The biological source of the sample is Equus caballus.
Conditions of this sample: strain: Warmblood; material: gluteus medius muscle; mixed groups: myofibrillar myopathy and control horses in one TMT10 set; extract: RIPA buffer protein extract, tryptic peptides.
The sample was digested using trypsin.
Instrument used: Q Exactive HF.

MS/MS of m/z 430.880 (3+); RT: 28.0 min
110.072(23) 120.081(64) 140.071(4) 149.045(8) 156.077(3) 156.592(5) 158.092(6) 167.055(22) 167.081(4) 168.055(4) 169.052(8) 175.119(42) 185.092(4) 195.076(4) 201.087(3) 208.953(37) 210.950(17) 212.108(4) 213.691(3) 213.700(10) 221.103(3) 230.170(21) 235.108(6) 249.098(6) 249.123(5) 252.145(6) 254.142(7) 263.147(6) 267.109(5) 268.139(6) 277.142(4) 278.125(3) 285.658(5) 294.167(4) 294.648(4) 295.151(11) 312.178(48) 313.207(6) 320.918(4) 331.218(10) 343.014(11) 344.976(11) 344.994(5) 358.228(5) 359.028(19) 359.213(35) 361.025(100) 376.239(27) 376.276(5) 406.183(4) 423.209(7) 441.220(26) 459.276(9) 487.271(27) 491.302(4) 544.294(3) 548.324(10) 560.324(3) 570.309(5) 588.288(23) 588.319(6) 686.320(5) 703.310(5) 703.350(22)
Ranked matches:
* [TMT6plex]-EQTDFEHR | 99%
PTMs: a TMT 6/10/11-plex tag on the N-terminus | Share of listed intensity explained: 53% | Protein match: ATP-dependent 6-phosphofructokinase, muscle type (PFKM, Q867C9) | Protein positions: 728-735 | Species: Equus caballus | Order not shown by the fragments: none
Peak labels: y1 (175.119), y2 (312.178), y2++ (156.592), y3 (441.220), y4 (588.288), y4++ (294.648), y5 (703.310), y5+++ (235.108), b1 (359.213), b2 (487.271), b3 (588.319), b4 (703.350), y1-NH3 (158.092), y2-H2O (294.167), y2-NH3 (295.151), y3-H2O (423.209), y3-H2O++ (212.108), b3-H2O (570.309), b4-NH3 (686.320), a1 (331.218), a2 (459.276), a3 (560.324), int. EH-H2O (249.098), int. EH (267.109), Imm-H (110.072), Imm-F (120.081), cleaved tag (230.170)